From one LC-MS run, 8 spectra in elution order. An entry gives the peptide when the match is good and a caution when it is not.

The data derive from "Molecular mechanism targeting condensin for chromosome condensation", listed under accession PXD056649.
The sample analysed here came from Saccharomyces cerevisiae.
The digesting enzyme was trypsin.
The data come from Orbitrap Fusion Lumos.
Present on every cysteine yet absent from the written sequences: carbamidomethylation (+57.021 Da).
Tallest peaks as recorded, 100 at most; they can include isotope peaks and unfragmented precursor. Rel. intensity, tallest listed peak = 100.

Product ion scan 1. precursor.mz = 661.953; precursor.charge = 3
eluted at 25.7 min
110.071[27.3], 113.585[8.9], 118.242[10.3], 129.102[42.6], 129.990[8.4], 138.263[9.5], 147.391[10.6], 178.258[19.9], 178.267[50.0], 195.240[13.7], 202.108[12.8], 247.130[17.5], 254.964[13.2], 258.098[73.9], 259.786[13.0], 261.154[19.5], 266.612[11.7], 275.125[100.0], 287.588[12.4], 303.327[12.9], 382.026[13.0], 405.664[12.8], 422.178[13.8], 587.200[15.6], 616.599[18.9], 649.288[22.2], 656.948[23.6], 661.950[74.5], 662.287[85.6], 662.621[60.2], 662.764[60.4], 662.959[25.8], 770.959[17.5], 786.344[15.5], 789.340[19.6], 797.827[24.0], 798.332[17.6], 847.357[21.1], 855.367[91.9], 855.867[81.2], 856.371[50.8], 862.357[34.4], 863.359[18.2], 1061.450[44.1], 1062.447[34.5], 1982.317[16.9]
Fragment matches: 110.071: imm H; 247.130: a2; 261.154: y2; 275.125: b2; 649.288: internal PYHNH; 661.950: precursor(3+); 662.287: precursor(3+)+i; 662.621: precursor(3+)+2i; 662.959: precursor(3+)+3i; 786.344: b6; 797.827: b14(2+); 798.332: b14(2+)+i; 855.367: y15(2+); 855.867: y15(2+)+i; 856.371: y15(2+)+2i; 862.357: b15(2+); 1061.450: y10; 1062.447: y10+i
Match: HHPYHNHPSNDSGNEKN
P(correct): 0.90
Modified residues: none
Elemental formula: C82H114N30O29
Measured neutral mass: 1982.837 Da

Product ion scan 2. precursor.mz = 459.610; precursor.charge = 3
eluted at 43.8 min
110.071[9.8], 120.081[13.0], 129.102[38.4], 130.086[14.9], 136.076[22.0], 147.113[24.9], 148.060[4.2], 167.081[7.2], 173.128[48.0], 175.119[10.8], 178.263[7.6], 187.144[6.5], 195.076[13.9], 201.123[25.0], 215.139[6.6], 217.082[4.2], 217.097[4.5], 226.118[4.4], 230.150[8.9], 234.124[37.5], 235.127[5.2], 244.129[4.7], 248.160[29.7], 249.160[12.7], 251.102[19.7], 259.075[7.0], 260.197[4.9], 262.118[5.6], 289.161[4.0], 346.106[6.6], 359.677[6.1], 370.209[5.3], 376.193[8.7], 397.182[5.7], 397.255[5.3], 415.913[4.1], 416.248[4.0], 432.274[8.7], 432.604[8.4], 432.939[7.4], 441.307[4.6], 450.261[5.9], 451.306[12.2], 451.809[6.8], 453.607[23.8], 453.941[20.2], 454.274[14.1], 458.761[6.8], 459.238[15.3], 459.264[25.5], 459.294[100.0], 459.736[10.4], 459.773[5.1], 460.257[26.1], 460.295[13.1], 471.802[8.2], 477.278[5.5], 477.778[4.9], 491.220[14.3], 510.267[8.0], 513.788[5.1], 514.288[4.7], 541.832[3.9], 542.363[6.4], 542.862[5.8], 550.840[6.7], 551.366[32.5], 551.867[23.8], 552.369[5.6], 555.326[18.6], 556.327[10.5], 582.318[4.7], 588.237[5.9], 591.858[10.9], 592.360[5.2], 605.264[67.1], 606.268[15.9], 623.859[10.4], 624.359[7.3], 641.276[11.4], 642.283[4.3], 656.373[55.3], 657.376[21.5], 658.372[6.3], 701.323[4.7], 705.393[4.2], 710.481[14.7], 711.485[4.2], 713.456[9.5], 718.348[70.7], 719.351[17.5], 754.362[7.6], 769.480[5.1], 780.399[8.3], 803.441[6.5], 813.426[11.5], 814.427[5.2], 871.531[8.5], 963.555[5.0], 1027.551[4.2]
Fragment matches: no assignments
Match: no confident match
Measured neutral mass: 1375.808 Da

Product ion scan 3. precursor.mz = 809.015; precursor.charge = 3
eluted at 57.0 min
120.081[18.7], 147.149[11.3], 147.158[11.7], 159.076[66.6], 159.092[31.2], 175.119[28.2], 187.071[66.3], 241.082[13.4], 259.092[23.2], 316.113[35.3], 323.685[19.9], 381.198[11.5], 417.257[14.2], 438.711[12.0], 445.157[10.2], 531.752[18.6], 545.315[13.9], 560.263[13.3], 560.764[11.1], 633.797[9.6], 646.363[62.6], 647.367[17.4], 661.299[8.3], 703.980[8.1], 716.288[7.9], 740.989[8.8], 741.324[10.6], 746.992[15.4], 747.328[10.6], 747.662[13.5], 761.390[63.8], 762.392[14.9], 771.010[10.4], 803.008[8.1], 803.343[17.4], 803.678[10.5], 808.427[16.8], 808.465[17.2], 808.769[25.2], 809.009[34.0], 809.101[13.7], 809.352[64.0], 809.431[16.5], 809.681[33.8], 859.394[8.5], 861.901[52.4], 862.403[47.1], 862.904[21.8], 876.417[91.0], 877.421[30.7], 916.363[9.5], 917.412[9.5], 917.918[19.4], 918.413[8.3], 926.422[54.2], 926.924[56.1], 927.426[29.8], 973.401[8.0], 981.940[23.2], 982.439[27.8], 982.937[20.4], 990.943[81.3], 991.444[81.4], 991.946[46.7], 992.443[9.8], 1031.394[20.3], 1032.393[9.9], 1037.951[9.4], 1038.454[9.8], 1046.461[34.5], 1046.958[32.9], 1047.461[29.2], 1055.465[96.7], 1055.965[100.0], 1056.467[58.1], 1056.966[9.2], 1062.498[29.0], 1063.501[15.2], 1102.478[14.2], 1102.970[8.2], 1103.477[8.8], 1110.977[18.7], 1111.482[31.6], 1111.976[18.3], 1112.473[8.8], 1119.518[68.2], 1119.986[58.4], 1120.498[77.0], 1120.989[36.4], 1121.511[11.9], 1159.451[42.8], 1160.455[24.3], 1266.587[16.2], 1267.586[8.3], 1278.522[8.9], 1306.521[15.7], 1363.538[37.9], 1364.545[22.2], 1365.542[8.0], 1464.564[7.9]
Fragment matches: 120.081: imm F; 159.076: a2; 159.092: imm W; 175.119: y1; 187.071: b2; 241.082: internal EE-H2O; 259.092: internal EE; 316.113: b3; 323.685: y5(2+); 381.198: y6(2+); 417.257: y3; 438.711: y7(2+); 445.157: b4; 531.752: y8(2+); 545.315: y4; 560.263: y9(2+); 560.764: y9(2+)+i; 633.797: y10(2+); 646.363: y5; 647.367: y5+i; 703.980: y17(3+); 746.992: y18(3+); 747.328: y18(3+)+i; 747.662: y18(3+)+2i; 761.390: y6; 762.392: y6+i; 803.008: precursor-H2O(3+); 803.343: precursor-NH3(3+); 803.678: precursor-NH3(3+)+i; 809.009: precursor(3+); 859.394: y7-NH3; 861.901: y14(2+); 862.403: y14(2+)+i; 862.904: y14(2+)+2i; 876.417: y7; 877.421: y7+i; 916.363: b8; 917.412: y15-H2O(2+); 917.918: y15-H2O(2+)+i; 918.413: y15-H2O(2+)+2i; 926.422: y15(2+); 926.924: y15(2+)+i; 927.426: y15(2+)+2i; 981.940: y16-H2O(2+); 982.439: y16-H2O(2+)+i; 982.937: y16-H2O(2+)+2i; 990.943: y16(2+); 991.444: y16(2+)+i; 991.946: y16(2+)+2i; 992.443: y16(2+)+3i; 1031.394: b9; 1032.393: b9+i; 1046.461: y17-H2O(2+); 1046.958: y17-H2O(2+)+i; 1047.461: y17-H2O(2+)+2i; 1055.465: y17(2+); 1055.965: y17(2+)+i; 1056.467: y17(2+)+2i; 1056.966: y17(2+)+3i; 1062.498: y8; 1063.501: y8+i; 1110.977: y18-H2O(2+); 1111.482: y18-NH3(2+); 1111.976: y18-NH3(2+)+i; 1112.473: y18-NH3(2+)+2i; 1119.518: y9; 1119.986: y18(2+); 1159.451: b10; 1160.455: b10+i; 1266.587: y10; 1267.586: y10+i; 1278.522: a11; 1306.521: b11; 1363.538: b12; 1364.545: b12+i; 1365.542: b12+2i
Match: DAEEEEGRDQFGWDDTQNKR
P(correct): 0.99
Modified residues: none
Elemental formula: C99H145N31O41
Measured neutral mass: 2424.023 Da

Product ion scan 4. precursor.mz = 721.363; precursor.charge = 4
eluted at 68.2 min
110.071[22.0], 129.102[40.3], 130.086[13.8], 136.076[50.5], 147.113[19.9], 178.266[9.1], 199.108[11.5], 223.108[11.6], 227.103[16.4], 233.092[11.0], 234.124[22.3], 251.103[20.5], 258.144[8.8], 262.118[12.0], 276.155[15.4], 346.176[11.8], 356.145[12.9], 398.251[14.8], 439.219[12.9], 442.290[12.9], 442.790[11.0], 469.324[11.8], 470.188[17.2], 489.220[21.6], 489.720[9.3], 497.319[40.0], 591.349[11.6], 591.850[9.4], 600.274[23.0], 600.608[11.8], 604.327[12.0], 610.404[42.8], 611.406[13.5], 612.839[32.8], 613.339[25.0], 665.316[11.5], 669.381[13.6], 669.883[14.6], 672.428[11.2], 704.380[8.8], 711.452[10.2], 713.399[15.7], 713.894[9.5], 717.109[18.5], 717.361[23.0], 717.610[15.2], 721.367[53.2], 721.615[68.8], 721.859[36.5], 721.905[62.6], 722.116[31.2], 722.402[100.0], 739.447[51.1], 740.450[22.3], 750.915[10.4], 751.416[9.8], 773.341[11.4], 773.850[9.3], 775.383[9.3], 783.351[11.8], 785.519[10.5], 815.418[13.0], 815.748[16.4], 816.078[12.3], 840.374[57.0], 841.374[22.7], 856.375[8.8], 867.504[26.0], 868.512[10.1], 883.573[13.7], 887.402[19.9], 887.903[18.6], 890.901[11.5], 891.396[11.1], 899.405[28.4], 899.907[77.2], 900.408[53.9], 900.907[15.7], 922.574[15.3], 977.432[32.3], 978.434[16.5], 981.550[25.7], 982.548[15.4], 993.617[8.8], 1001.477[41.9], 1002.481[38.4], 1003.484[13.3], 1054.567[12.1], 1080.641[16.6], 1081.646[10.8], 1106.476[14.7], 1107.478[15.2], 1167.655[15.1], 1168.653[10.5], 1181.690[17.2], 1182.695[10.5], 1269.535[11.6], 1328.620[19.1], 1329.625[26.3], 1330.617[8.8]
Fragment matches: 110.071: imm H; 129.102: y1-H2O; 130.086: y1-NH3; 136.076: imm Y; 147.113: y1; 258.144: y2-H2O; 276.155: y2; 398.251: b3; 439.219: y3; 469.324: a4; 489.220: y8(2+); 489.720: y8(2+)+i; 497.319: b4; 604.327: b10-NH3(2+); 610.404: b5; 611.406: b5+i; 612.839: b10(2+); 613.339: b10(2+)+i; 669.381: b11(2+); 669.883: b11(2+)+i; 711.452: a6; 717.109: precursor-NH3(4+); 717.361: precursor-NH3(4+)+i; 717.610: precursor-NH3(4+)+2i; 721.367: precursor(4+); 721.615: precursor(4+)+i; 721.859: precursor(4+)+2i; 722.116: precursor(4+)+3i; 739.447: b6; 740.450: b6+i; 750.915: b12(2+); 751.416: b12(2+)+i; 773.341: y12(2+); 783.351: y6; 815.418: b20(3+); 815.748: b20(3+)+i; 816.078: b20(3+)+2i; 840.374: y7; 841.374: y7+i; 867.504: b7; 868.512: b7+i; 887.402: y14(2+); 887.903: y14(2+)+i; 977.432: y8; 978.434: y8+i; 981.550: b8; 982.548: b8+i; 1106.476: y9; 1107.478: y9+i; 1269.535: y10
Match: RLQVLEQNKDIYLYEHGSQEYEK
P(correct): 0.99
Modified residues: none
Elemental formula: C128H196N34O42
Measured neutral mass: 2881.423 Da

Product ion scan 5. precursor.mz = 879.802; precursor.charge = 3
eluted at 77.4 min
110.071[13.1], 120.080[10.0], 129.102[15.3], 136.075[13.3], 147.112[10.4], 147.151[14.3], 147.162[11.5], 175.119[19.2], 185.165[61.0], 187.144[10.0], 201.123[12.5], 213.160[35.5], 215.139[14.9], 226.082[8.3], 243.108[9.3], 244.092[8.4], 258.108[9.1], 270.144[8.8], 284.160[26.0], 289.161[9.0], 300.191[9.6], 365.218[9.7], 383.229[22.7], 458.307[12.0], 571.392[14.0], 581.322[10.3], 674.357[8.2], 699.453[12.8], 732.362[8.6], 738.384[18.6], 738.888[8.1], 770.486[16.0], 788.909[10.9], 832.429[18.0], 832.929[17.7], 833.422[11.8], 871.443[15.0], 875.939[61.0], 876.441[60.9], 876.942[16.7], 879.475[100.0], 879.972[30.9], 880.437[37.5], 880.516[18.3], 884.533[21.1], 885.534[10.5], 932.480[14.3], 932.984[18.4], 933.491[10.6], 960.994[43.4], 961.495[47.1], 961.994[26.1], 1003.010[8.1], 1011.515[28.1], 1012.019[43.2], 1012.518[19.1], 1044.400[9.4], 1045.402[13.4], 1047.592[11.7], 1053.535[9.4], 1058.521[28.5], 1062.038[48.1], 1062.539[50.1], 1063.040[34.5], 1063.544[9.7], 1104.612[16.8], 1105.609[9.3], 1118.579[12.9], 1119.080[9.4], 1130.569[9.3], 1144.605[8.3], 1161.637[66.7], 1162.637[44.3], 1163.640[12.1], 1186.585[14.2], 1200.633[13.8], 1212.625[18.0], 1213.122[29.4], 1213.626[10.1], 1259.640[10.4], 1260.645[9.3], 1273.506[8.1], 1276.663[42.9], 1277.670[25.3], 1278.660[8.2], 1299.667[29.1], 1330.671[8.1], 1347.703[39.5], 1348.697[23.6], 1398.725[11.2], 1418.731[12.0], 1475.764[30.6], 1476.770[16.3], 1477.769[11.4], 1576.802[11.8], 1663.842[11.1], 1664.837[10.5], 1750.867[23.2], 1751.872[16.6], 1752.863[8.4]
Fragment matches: no assignments
Match: unidentified
Measured neutral mass: 2636.384 Da

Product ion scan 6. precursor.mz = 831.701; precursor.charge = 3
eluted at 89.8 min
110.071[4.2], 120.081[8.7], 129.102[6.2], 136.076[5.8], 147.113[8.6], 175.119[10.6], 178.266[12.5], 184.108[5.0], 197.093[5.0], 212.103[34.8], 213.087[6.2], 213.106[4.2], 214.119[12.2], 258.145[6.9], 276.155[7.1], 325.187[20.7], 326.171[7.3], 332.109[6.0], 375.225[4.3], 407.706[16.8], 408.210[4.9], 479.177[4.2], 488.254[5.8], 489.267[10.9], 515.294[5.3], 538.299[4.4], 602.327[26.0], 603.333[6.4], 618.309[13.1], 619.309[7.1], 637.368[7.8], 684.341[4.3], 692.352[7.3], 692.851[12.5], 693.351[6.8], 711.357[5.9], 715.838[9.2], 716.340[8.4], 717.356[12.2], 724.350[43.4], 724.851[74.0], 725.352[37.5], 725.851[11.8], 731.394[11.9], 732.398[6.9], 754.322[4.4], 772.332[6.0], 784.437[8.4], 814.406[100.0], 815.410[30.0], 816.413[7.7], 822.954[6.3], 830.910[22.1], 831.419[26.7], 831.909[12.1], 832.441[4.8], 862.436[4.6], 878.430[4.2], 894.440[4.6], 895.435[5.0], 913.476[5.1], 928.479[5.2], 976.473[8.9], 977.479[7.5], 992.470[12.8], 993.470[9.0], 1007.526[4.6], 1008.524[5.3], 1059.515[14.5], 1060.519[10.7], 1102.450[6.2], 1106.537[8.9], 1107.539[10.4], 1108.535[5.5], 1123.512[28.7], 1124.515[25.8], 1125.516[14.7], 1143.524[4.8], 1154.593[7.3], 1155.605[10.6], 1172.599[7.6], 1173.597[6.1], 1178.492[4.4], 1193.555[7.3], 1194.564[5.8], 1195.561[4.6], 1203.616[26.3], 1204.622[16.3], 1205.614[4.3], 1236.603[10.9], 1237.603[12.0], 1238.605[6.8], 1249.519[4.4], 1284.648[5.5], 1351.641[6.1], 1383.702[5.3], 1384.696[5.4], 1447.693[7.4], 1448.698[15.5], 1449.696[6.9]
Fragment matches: 120.081: imm F; 175.119: y1; 213.087: b2-H2O; 326.171: internal DPL; 332.109: internal TDD; 407.706: y8(2+); 408.210: y8(2+)+i; 479.177: internal FTDD; 515.294: y5; 602.327: y6; 603.333: y6+i; 717.356: y7; 754.322: b7-H2O; 772.332: b7; 814.406: y8; 815.410: y8+i; 816.413: y8+2i; 913.476: y9; 1102.450: b10; 1143.524: y11; 1249.519: b11
Match: ETDPLDTSDQFTDDVPDSGPVSR
P(correct): 0.99
Modified residues: none
Elemental formula: C103H157N27O45
Measured neutral mass: 2492.081 Da

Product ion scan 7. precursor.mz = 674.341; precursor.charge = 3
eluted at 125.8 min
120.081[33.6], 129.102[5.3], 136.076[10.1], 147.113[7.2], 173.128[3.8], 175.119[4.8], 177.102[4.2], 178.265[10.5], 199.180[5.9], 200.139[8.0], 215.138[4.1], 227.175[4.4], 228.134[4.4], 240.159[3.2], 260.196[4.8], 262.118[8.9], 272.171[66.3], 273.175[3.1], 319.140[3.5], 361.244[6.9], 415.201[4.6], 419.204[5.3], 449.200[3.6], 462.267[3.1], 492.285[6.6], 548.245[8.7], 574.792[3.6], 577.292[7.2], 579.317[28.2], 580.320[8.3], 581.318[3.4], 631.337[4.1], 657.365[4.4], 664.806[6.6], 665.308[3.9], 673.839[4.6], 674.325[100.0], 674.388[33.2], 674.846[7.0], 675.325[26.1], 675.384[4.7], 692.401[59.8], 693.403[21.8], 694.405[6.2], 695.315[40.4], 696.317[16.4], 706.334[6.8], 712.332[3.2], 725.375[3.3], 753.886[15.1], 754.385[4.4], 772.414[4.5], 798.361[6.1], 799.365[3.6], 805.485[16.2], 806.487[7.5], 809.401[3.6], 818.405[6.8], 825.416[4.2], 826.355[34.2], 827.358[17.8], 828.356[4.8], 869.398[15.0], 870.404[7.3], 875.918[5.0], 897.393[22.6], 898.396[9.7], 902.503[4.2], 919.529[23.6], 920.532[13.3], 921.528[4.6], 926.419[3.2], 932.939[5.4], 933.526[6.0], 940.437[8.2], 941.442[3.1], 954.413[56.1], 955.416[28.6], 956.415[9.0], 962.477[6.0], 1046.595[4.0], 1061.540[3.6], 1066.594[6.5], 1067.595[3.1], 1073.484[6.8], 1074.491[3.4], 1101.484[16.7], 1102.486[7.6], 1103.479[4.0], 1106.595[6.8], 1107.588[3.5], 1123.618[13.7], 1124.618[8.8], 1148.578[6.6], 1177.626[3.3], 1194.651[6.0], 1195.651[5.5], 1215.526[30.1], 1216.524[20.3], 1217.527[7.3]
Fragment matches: 120.081: imm F; 129.102: y1-H2O; 147.113: y1; 199.180: internal II-CO; 200.139: internal NI-CO; 215.138: internal TL; 227.175: internal II; 228.134: internal NI; 260.196: y2; 262.118: internal FN; 319.140: internal GFN; 361.244: y3; 419.204: b3; 449.200: b7(2+); 492.285: y4; 548.245: b4; 579.317: y5; 580.320: y5+i; 664.806: b11(2+); 665.308: b11(2+)+i; 692.401: y6; 693.403: y6+i; 694.405: y6+2i; 695.315: b5; 696.317: b5+i; 798.361: a6; 799.365: a6+i; 805.485: y7; 806.487: y7+i; 826.355: b6; 827.358: b6+i; 828.356: b6+2i; 869.398: a7; 870.404: a7+i; 897.393: b7; 898.396: b7+i; 902.503: y8-NH3; 919.529: y8; 920.532: y8+i; 921.528: y8+2i; 926.419: a8; 954.413: b8; 955.416: b8+i; 956.415: b8+2i; 1066.594: y9; 1067.595: y9+i; 1073.484: a9; 1074.491: a9+i; 1101.484: b9; 1102.486: b9+i; 1106.595: y10-NH3; 1123.618: y10; 1124.618: y10+i; 1177.626: y11-NH3; 1194.651: y11; 1195.651: y11+i; 1215.526: b10; 1216.524: b10+i; 1217.527: b10+2i
Match: RFDEFMAGFNIISMTLK selected as M+1
P(correct): 0.90
Modified residues: none
Elemental formula: C92H142N22O25S2
Measured neutral mass: 2020.001 Da (M+1 peak)

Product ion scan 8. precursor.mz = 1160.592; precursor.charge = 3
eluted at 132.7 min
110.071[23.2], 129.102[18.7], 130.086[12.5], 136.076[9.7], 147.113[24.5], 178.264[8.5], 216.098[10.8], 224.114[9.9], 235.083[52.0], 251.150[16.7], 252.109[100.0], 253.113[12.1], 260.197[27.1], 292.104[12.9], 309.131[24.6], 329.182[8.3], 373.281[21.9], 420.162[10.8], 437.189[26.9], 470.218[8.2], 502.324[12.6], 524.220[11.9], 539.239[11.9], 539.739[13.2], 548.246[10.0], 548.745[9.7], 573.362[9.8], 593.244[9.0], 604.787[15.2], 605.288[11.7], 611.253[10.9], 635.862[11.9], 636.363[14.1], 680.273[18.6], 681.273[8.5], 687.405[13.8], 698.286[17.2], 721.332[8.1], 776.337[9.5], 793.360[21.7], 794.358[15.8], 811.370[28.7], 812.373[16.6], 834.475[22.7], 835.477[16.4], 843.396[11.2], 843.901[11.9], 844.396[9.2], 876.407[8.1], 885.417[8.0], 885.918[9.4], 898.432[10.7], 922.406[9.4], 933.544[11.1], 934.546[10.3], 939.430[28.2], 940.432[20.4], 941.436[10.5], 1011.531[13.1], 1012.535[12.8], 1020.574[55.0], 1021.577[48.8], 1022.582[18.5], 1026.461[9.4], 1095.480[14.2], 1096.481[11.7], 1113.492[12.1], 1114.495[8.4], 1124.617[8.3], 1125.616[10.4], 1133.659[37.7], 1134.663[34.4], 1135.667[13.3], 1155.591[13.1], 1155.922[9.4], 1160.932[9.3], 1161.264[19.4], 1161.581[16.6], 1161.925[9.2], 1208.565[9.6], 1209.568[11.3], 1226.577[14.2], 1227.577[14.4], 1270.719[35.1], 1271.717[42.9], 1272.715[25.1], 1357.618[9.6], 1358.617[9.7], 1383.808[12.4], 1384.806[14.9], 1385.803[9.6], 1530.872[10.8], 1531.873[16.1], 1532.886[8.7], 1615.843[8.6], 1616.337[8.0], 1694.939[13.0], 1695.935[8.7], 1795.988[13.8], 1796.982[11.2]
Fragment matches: 110.071: imm H; 129.102: y1-H2O; 130.086: y1-NH3; 136.076: imm Y; 147.113: y1; 216.098: internal QS; 224.114: a2; 235.083: b2-NH3; 251.150: internal LH; 252.109: b2; 253.113: b2+i; 260.197: y2; 292.104: b3-NH3; 309.131: b3; 329.182: internal SIQ; 373.281: y3; 420.162: b4-NH3; 437.189: b4; 470.218: b9(2+); 502.324: y4; 524.220: b5; 548.246: b11-H2O(2+); 548.745: b11-H2O(2+)+i; 573.362: y5; 593.244: b6-H2O; 604.787: b12-H2O(2+); 605.288: b12-H2O(2+)+i; 611.253: b6; 635.862: y11(2+); 636.363: y11(2+)+i; 680.273: b7-H2O; 681.273: b7-H2O+i; 687.405: y6; 698.286: b7; 793.360: b8-H2O; 794.358: b8-H2O+i; 811.370: b8; 812.373: b8+i; 834.475: y7; 835.477: y7+i; 843.396: b16(2+); 843.901: b16(2+)+i; 844.396: b16(2+)+2i; 885.417: b17-NH3(2+); 885.918: b17-NH3(2+)+i; 922.406: b9-NH3; 933.544: y8; 934.546: y8+i; 939.430: b9; 940.432: b9+i; 941.436: b9+2i; 1020.574: y9; 1021.577: y9+i; 1022.582: y9+2i; 1026.461: b10; 1095.480: b11-H2O; 1096.481: b11-H2O+i; 1113.492: b11; 1114.495: b11+i; 1133.659: y10; 1134.663: y10+i; 1135.667: y10+2i; 1208.565: b12-H2O; 1209.568: b12-H2O+i; 1226.577: b12; 1227.577: b12+i; 1270.719: y11; 1271.717: y11+i; 1272.715: y11+2i; 1357.618: b13; 1358.617: b13+i; 1383.808: y12; 1384.806: y12+i; 1385.803: y12+2i; 1530.872: y13; 1531.873: y13+i; 1532.886: y13+2i
Match: NHGQSSSIQSSLMTNLTYFLHLSVFNAELLK
P(correct): 0.99
Modified residues: none
Elemental formula: C155H243N41O48S
Measured neutral mass: 3478.754 Da